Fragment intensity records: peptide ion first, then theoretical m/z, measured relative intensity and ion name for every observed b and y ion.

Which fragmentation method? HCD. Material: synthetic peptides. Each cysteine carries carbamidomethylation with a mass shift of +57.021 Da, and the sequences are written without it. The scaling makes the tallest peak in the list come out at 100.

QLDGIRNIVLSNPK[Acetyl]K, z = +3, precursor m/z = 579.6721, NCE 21
147.113 4 y1
242.150 11 b2
308.177 3 y5²⁺
364.719 13 y6²⁺
399.217 3 b7²⁺
414.271 23 y3
455.759 19 b8²⁺
505.293 25 b9²⁺
528.314 13 y4
561.835 9 b10²⁺
605.351 4 b11²⁺
605.867 13 y10²⁺
615.346 56 y5
690.920 17 y12²⁺
728.430 100 y6
748.433 98 y13²⁺
804.975 12 y14²⁺
827.499 28 y7
910.510 6 b8
1009.579 5 b9

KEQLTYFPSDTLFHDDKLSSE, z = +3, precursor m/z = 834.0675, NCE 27
148.060 23 y1
235.092 31 y2
258.145 10 b2
322.124 16 y3
386.203 10 b3
435.209 5 y4
465.712 44 y8²⁺
499.287 16 b4
504.263 2 b8²⁺
539.246 30 y9²⁺
563.304 7 y5
595.788 8 y10²⁺
600.335 15 b5
605.293 3 b10²⁺
646.312 33 y11²⁺
655.817 21 b11²⁺
678.330 15 y6
703.825 5 y12²⁺
712.359 7 b12²⁺
747.341 7 y13²⁺
763.398 31 b6
785.893 3 b13²⁺
793.357 28 y7
795.868 100 y14²⁺
854.422 11 b14²⁺
869.402 56 y15²⁺
910.467 51 b7
911.936 11 b15²⁺
930.416 46 y8
950.934 26 y16²⁺
969.449 11 b16²⁺
1001.457 36 y17²⁺
1033.497 21 b17²⁺
1058.000 20 y18²⁺
1077.485 26 y9
1090.039 23 b18²⁺
1094.552 3 b9
1122.029 13 y19²⁺
1133.555 13 b19²⁺
1177.071 3 b20²⁺
1186.550 15 y20²⁺
1190.569 5 y10
1209.579 10 b10
1291.616 3 y11
1310.626 7 b11
1423.710 2 b12

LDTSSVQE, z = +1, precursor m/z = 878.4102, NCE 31
229.118 36 b2
276.119 100 y2
330.166 49 b3
375.187 22 y3
462.219 15 y4
504.230 27 b5
549.251 24 y5
603.298 24 b6
731.357 11 b7

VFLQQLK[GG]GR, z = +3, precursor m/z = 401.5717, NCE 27
175.119 5 y1
232.140 46 y2
237.643 3 y3²⁺
247.144 35 b2
294.185 5 y4²⁺
358.214 2 y5²⁺
360.228 9 b3
422.243 14 y6²⁺
474.278 78 y3
478.785 24 y7²⁺
488.287 8 b4
552.320 14 y8²⁺
587.362 56 y4
616.345 6 b5
715.421 100 y5
729.429 3 b6
843.480 40 y6
956.564 4 y7

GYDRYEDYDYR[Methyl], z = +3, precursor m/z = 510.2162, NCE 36
189.135 15 y1
221.092 4 b2
352.198 100 y2
467.225 26 y3
492.220 9 b4
597.265 9 y8²⁺
630.288 14 y4
654.778 23 y9²⁺
655.283 13 b5
745.315 13 y5
784.326 4 b6
874.358 4 y6
899.353 16 b7
1037.421 3 y7

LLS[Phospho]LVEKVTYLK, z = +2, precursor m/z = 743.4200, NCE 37
147.113 79 y1
227.175 33 b2
260.197 48 y2
394.174 18 b3
423.260 28 y3
490.295 17 y8²⁺
524.308 67 y4
546.837 5 y9²⁺
623.376 40 y5
751.471 48 y6
880.514 100 y7
979.582 73 y8
1092.666 14 y9

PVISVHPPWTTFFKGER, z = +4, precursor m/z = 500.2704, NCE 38
175.119 47 y1
197.128 63 b2
245.143 5 y4²⁺
304.162 6 y2
310.213 15 b3
317.190 3 b6²⁺
318.677 10 y5²⁺
361.183 76 y3
392.211 6 y6²⁺
397.245 18 b4
423.552 11 y10³⁺
442.735 6 y7²⁺
455.903 14 y11³⁺
489.278 60 y4
493.259 10 y8²⁺
496.313 6 b5
501.589 4 y12³⁺
586.298 18 y9²⁺
601.318 3 y15³⁺
633.372 11 b6
634.825 47 y10²⁺
636.346 64 y5
683.351 100 y11²⁺
751.881 3 y12²⁺
783.415 41 y6
884.462 38 y7
901.473 4 y15²⁺
985.510 52 y8
1013.557 3 b9
1171.589 23 y9
1268.642 23 y10
1365.695 19 y11

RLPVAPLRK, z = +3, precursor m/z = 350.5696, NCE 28
147.113 3 y1
184.126 9 b3²⁺
257.179 33 y4²⁺
270.192 71 b2
292.698 5 y5²⁺
303.214 3 y2
367.245 8 b3
416.298 14 y3
466.314 75 b4
513.351 100 y4
537.351 15 b5
584.388 31 y5
683.456 2 y6

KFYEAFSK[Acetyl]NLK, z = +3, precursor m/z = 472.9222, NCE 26
147.113 5 y1
260.197 3 y2
272.676 1 y4²⁺
276.171 2 b2
284.642 2 b4²⁺
316.192 14 y5²⁺
374.240 10 y3
389.727 19 y6²⁺
437.211 1 b7²⁺
439.234 6 b3
522.263 2 b8²⁺
544.345 24 y4
568.277 23 b4
631.377 100 y5
635.827 1 b10²⁺
639.314 61 b5
778.446 23 y6
786.382 10 b6
849.483 3 y7

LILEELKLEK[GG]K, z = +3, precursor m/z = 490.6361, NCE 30
147.113 4 y1
227.175 12 b2
389.251 6 y2
436.782 3 y6²⁺
501.303 8 y7²⁺
518.293 5 y3
565.824 18 y8²⁺
598.345 1 b5
622.366 100 y9²⁺
631.377 12 y4
678.909 22 y10²⁺
759.472 8 y5
872.556 5 y6
1001.599 5 y7
1130.642 2 y8